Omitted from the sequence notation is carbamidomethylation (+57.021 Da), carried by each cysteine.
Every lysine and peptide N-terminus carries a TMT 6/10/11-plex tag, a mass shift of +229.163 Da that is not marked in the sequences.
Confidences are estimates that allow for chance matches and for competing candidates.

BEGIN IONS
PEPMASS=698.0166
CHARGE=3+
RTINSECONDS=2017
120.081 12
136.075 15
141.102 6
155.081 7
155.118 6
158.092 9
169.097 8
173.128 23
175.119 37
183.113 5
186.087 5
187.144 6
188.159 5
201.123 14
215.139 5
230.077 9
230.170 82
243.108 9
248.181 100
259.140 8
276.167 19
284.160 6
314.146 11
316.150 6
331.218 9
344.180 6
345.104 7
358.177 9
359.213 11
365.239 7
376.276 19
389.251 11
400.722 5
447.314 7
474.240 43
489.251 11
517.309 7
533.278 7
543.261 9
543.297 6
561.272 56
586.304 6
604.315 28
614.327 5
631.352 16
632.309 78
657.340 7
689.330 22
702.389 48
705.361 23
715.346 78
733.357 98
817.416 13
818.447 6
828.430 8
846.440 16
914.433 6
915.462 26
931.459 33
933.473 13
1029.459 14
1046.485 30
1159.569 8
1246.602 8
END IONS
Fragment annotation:
175.119: y1 +R
276.167: y2 +T
389.251: y3 +I
517.309: y4 +Q
631.352: y5 +N
702.389: y6 +A
817.416: y7 +D
931.459: y8 +N
1046.485: y9 +D
1159.569: y10 +L
1246.602: y11 +S
359.213: b1 +E
474.240: b2 +D
561.272: b3 +S
632.309: b4 +A
733.357: b5 +T
846.440: b6 +I
933.473: b7 +S
158.092: y1-17
259.140: y2-17
614.327: y5-17
914.433: y8-17
1029.459: y9-17
543.261: b3-18
715.346: b5-18
828.430: b6-18
915.462: b7-18
331.218: a1
533.278: a3
604.315: a4
705.361: a5
818.447: a6
173.128: IS-28 internal
183.113: IS-18 internal
186.087: AN internal
187.144: TI-28 internal
201.123: IS internal
215.139: TI internal
230.077: DN internal
243.108: NQ internal
314.146: ANQ internal
316.150: SLD internal
345.104: DND internal
230.170: whole tag
Putative peptide: EDSATISLDNDANQITR (0.99)
Modifications: only the fixed ones
Chemical formula: C82[13C]4H143N24[15N]O35
Precursor error: -0.2 ppm
Explained intensity: 78%
Cleavages seen: 16 of 16
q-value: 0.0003
Protein match: Similar to CG31653-PA, isoform CRA_a (Bltp3b, A6IFS5)
Position in protein: 1014-1030
Taxon: Rattus norvegicus
Measured neutral mass: 2091.028 Da
Stretches of unproven order: none

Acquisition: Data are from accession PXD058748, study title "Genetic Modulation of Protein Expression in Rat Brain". organism=Rattus norvegicus. Recorded for this sample: material: whole brain. The sample was digested using trypsin. The spectra come from Orbitrap Fusion, and fragmentation was by HCD.